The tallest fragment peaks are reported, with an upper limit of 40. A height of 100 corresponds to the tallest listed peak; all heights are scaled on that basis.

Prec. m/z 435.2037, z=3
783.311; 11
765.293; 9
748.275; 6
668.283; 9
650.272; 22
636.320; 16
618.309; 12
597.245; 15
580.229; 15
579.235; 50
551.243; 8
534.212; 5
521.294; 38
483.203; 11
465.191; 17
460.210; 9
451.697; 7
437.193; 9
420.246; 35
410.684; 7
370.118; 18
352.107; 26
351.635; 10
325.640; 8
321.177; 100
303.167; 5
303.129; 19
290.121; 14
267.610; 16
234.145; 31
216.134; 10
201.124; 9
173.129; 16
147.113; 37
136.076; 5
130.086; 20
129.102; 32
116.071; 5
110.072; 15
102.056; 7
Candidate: ECHLNADTVSSK - 99%
Modifications: none
Formula: C52H86N16O21S
Calculated mass: 1302.5874 Da
Error: +1.4 ppm
Intensity explained: 83%
Bonds covered: 9 of 11
From protein: AP-2 complex subunit beta (Ap2b1, Q9DBG3)
Protein's organism: Mus musculus
Residues whose order the peaks leave open: E1-H3
Fragment ions: 147.11 y1, 234.15 y2, 321.18 y3, 420.25 y4, 521.29 y5, 636.32 y6, 370.12 b3, 483.20 b4, 597.25 b5, 668.28 b6, 783.31 b7, 129.10 y1-H2O, 130.09 y1-NH3, 216.13 y2-H2O, 303.17 y3-H2O, 618.31 y6-H2O, 352.11 b3-H2O, 465.19 b4-H2O, 579.24 b5-H2O, 290.12 b5-H2O²⁺, 650.27 b6-H2O, 325.64 b6-H2O²⁺, 765.29 b7-H2O, 102.06 a1, 173.13 internal TV-CO, 201.12 internal TV, 110.07 imm H

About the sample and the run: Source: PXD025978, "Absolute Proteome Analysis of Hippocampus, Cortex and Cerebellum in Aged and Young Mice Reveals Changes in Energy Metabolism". The biological material was derived from Mus musculus. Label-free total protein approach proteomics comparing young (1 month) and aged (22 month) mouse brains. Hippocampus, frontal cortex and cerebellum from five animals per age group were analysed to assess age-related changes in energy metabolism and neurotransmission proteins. Proteins were cut into peptides with trypsin. MS instrument: Q Exactive HF | fragmentation: HCD.